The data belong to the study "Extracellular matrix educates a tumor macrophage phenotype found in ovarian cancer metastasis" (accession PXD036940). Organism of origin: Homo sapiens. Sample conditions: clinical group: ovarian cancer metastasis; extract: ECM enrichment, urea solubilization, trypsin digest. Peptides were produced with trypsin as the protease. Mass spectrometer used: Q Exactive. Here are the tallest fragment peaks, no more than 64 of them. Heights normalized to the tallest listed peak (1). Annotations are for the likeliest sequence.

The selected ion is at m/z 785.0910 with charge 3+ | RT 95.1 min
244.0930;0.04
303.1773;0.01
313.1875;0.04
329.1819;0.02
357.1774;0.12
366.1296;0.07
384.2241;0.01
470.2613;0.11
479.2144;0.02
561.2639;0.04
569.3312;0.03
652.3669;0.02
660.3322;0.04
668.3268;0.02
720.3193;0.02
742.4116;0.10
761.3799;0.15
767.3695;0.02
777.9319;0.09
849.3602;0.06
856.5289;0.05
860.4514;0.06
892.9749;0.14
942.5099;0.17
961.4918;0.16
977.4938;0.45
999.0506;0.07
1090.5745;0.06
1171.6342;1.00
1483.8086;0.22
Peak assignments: {"y2": 303.1773, "y4": 561.2639, "y5": 660.3322, "y6": 761.3799, "y7": 860.4514, "y8": 961.4918, "y10": 1171.6342, "y13": 1483.8086, "y13++": 742.4116, "y14++": 777.9319, "y16++": 892.9749, "y17++": 942.5099, "y18++": 999.0506, "b2": 244.0930, "b3": 357.1774, "b4": 470.2613, "b5": 569.3312, "b6-H2O": 652.3669, "a3": 329.1819, "internal PSK": 313.1875, "internal APSK": 384.2241}
Peptide matches:
1) [Carbamyl]-AELLVTEAPSKPITVTVEEQR | high, 85%
2) other | very low, 15%
Mods: carbamylation on the N-terminus
Formula: C102H173N27O36
Explained intensity: 77%
Backbone bonds with an ion: 13 of 20
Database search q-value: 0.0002